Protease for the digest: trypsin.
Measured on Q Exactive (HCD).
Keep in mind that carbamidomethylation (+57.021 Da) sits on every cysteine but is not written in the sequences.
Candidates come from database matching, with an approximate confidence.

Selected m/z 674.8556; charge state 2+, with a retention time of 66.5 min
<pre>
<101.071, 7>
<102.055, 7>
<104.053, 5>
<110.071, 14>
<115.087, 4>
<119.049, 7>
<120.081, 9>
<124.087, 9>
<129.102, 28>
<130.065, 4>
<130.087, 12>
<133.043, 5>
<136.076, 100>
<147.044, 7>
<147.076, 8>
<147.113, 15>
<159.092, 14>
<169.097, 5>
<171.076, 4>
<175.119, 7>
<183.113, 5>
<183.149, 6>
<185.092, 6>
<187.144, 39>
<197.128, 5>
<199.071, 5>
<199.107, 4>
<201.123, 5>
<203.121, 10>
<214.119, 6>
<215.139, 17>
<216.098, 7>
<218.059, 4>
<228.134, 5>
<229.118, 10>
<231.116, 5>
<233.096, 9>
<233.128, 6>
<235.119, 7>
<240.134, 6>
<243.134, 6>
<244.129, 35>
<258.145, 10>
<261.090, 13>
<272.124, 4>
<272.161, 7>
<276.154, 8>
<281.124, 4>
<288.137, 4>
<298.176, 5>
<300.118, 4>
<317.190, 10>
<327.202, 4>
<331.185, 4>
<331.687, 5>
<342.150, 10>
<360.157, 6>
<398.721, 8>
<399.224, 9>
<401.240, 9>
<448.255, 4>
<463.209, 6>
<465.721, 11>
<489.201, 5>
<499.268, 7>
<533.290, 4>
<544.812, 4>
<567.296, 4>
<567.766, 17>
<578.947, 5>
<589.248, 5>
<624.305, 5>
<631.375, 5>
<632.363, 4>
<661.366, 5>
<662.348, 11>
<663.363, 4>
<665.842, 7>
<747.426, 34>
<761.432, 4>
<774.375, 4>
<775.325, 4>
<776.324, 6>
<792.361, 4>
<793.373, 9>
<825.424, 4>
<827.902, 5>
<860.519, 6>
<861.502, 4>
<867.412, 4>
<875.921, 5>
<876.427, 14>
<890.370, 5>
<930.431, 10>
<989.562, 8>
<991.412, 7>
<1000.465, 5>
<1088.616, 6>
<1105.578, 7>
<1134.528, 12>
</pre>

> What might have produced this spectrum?
* EMVELPLRHPQ (firm)

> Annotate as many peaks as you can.
101.071 → imm Q
102.055 → a1
104.053 → imm M
110.071 → imm H
147.076 → y1
233.096 → a2
244.129 → y2
261.090 → b2
342.150 → b3-H2O
360.157 → b3
489.201 → b4
544.812 → y9(2+)
665.842 → parent-H2O(2+)
747.426 → y6
860.519 → y7
989.562 → y8
1088.616 → y9
1105.578 → b9

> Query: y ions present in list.
y1, y2, y6, y7, y8 and y9.

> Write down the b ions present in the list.
b2, b3, b4 and b9.